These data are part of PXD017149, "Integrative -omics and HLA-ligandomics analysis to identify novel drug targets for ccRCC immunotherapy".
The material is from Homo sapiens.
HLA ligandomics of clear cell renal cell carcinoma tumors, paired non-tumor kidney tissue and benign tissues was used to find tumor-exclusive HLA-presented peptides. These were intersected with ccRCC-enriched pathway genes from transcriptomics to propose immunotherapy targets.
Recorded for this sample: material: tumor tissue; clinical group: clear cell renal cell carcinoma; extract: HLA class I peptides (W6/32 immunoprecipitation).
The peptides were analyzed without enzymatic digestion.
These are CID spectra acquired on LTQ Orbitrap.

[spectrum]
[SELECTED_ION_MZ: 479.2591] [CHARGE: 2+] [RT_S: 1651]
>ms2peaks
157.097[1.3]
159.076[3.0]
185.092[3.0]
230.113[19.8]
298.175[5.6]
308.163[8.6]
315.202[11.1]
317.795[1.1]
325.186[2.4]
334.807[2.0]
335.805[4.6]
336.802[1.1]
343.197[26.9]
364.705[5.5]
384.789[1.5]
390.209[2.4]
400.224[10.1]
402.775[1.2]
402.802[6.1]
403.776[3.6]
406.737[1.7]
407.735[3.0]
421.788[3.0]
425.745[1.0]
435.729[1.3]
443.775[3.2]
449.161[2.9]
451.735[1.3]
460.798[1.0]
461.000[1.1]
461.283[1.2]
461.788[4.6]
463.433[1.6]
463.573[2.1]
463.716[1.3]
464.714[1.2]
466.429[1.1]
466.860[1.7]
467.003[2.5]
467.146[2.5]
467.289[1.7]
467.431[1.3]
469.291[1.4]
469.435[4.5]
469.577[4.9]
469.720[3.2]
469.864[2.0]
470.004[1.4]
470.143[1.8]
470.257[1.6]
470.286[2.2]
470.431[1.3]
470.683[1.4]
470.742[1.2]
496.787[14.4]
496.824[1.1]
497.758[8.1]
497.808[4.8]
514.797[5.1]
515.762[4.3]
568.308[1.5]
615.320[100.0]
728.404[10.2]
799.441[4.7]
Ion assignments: y3 +SQR at 390.209 | y5 +PQ at 615.320 | y5 2+ at 308.163 | y6 +L at 728.404 | y6 2+ at 364.705 | y7 +A at 799.441 | y7 2+ at 400.224 | b2 +SA at 159.076 | b3 +A at 230.113 | b4 +L at 343.197 | b6 +PQ at 568.308 | b4-H2O at 325.186 | a4 at 315.202 | precursor-H2O 2+ at 470.257 | precursor-NH3 2+ at 470.742
Interpretation: SAALPQSQR
Confidence in the match: 99%
Formula: C39H68N14O14
Precursor mass error: -0.3 ppm
Cleavages seen: 4 of 8
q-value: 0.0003
From protein: FERM domain-containing protein 4A (FRMD4A, Q9P2Q2)
Residues: 984-992
Neutral mass: 956.504 Da